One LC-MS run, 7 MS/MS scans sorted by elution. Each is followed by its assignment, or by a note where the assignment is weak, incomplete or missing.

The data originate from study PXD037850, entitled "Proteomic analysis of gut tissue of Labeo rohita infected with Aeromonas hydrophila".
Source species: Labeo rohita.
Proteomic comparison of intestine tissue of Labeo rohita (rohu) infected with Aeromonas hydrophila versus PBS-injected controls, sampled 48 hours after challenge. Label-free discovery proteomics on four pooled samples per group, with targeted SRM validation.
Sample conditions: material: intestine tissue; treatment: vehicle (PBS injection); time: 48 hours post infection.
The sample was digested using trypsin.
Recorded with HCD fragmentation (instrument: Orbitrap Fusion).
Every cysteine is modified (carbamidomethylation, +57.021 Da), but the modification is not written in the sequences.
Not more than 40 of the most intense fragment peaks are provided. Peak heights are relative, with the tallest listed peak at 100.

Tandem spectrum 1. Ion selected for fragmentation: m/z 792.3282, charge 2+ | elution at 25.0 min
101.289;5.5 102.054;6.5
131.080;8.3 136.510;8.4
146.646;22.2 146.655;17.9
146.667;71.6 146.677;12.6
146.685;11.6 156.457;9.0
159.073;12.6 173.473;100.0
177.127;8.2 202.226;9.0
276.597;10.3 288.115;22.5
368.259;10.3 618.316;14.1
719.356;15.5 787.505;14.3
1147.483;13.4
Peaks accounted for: 102.054 [Imm-E], 131.080 [a2], 159.073 [b2], 288.115 [b3], 618.316 [y7], 719.356 [y8], 1147.483 [y12-H2O]
Top hit: SAEMDSDETGGSAAQK
Posterior probability: 90%
Runners-up: none close
Mass error: +0.1 ppm
Protein's organism: Labeo rohita

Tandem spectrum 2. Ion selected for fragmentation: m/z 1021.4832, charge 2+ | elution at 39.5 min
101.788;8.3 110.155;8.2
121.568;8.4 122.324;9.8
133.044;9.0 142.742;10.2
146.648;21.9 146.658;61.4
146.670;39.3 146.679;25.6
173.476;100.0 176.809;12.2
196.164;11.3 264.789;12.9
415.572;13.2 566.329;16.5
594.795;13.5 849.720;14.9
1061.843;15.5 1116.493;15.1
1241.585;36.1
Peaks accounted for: no ion series assigned
Top hit: no peptide assigned

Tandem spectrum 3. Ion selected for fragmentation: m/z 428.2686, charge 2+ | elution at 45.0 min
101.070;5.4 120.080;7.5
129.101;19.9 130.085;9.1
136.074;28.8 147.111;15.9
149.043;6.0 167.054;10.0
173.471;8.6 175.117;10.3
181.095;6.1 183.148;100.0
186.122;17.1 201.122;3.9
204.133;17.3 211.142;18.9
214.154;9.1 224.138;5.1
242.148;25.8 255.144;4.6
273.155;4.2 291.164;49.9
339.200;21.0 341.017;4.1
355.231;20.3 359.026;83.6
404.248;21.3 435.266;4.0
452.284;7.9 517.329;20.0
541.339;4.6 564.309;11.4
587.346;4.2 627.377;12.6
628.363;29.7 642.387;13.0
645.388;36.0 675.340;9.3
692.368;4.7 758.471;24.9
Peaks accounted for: 101.070 [Imm-Q], 129.101 [y1-H2O], 130.085 [y1-NH3], 147.111 [y1], 183.148 [a2], 186.122 [y2-H2O], 201.122 [internal-IS], 204.133 [y2], 211.142 [b2], 214.154 [internal-IQ-CO], 242.148 [internal-IQ], 273.155 [y3-H2O], 291.164 [y3], 339.200 [b3], 355.231 [internal-IQL], 404.248 [y4], 452.284 [b4], 517.329 [y5], 627.377 [y6-H2O], 628.363 [y6-NH3], 645.388 [y6], 758.471 [y7]
Top hit: PIQLISGK
Posterior probability: 90%
Runners-up: none close
Mass error: +0.1 ppm

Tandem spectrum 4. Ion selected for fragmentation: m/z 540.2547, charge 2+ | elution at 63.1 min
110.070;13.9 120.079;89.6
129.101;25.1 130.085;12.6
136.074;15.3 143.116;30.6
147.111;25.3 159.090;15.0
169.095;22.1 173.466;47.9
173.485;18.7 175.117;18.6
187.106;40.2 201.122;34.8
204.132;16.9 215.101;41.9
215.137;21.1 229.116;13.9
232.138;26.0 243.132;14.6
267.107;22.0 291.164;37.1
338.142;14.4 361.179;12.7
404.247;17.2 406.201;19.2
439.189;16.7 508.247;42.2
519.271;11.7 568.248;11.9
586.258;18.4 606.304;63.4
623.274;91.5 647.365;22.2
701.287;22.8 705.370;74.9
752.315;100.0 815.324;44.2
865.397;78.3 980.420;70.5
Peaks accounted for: 120.079 [Imm-F], 175.117 [y1], 201.122 [a2], 229.116 [b2], 508.247 [y4], 623.274 [y5], 701.287 [b6], 752.315 [y6]
Top hit: (ac)-SVVEDEGFR
Posterior probability: 90%
Runners-up: none close
Mass error: +1.6 ppm
Protein's organism: Labeo rohita
Likely interfering peptide: HEATFDNVVSDLSGK (3+), giving 147.111 [y1], 204.132 [y2], 267.107 [b2], 291.164 [y3], 338.142 [b3], 404.247 [y4], 439.189 [b4], 519.271 [y5], 586.258 [b5], 606.304 [y6], 705.370 [y7], 815.324 [b7]

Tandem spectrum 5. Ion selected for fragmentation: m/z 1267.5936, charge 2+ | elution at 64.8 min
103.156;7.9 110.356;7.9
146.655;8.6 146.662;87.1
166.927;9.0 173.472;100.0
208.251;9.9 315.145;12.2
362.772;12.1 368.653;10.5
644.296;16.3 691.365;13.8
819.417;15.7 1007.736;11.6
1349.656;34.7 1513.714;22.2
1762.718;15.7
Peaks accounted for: 644.296 [b5], 691.365 [y7], 819.417 [y8], 1349.656 [y14]
Top hit: VTEWQQSYYGTDSGIQSGATTVR
Posterior probability: 60%
Runners-up: something else, 40%

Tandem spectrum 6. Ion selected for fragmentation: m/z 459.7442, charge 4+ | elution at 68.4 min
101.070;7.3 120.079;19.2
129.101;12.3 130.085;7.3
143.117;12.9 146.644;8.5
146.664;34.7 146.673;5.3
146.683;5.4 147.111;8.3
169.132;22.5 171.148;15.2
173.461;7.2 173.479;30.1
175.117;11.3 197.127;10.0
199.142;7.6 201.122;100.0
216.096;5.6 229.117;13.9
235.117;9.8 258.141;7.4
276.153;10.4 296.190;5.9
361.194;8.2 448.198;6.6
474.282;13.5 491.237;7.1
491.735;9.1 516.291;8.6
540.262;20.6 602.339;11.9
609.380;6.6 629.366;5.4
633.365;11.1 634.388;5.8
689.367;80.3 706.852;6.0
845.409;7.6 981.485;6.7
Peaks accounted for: 101.070 [a2], 120.079 [Imm-F], 129.101 [y1-H2O], 130.085 [y1-NH3], 147.111 [y1], 258.141 [y2-H2O], 276.153 [y2], 448.198 [y4], 491.735 [y8++], 540.262 [y9++], 706.852 [y12++], 845.409 [y7]
Top hit: GAPVVVSFPHFHLGDEK
Posterior probability: 90%
Runners-up: none close
Mass error: +6.0 ppm
Protein's organism: Labeo rohita

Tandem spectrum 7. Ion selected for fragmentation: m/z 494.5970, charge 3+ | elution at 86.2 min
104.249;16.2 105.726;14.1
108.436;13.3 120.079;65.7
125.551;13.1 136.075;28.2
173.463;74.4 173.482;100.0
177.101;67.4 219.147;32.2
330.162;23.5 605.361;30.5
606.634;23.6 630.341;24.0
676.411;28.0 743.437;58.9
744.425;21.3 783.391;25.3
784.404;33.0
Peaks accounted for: no ion series assigned
Top hit: unidentified